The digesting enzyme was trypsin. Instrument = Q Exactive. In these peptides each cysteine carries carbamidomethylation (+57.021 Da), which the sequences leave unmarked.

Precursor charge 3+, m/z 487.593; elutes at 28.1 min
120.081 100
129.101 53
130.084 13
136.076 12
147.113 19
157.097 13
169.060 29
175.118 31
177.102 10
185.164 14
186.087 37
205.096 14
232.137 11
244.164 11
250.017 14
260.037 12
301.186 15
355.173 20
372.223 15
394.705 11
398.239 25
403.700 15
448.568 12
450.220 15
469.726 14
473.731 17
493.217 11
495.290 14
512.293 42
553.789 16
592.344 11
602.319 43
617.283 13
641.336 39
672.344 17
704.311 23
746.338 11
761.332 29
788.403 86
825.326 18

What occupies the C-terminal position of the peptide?
Lysine, symbol K.

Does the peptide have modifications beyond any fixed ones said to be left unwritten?
Nope.

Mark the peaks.
y1 (147.11), y3 (301.19), y4 (398.24), y5 (495.29), y6 (592.34), y10^2 (553.79), y11^2 (602.32), b2 (157.10), y1-NH3 (130.08), y13-H2O^2 (672.34), a2 (129.10)

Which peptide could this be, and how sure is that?
1. VGTPTRPCPPPPGK: 99%

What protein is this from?
Epidermal growth factor receptor substrate 15 (Eps15, P42567), residues 777 to 790.

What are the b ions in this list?
b2.

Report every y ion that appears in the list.
y1, y3, y4, y5, y6, y10 and y11.

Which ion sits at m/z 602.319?
That's y11^2 at m/z 602.319, in other words the last 11 residues (PTRPCPPPPGK), charge 2+.